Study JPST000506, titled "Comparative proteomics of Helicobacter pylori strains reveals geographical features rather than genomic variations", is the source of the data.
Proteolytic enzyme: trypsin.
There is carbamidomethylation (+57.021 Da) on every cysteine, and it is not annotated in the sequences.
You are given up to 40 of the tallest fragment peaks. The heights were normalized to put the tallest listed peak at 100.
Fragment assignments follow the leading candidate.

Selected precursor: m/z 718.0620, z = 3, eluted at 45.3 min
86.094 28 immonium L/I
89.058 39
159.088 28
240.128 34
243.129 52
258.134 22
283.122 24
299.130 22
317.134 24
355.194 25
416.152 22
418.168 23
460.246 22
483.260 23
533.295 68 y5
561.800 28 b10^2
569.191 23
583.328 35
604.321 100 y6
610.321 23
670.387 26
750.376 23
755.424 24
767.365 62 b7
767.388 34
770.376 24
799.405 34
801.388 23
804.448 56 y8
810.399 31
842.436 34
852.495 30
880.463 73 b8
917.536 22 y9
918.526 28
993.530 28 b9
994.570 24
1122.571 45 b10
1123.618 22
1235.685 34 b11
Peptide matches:
* SVHSNIELLELLSLAGSIEK - 90%
Formula: C95H162N24O32
Calculated mass: 2151.1787 Da
Error: -6.7 ppm
Matched intensity: 41%
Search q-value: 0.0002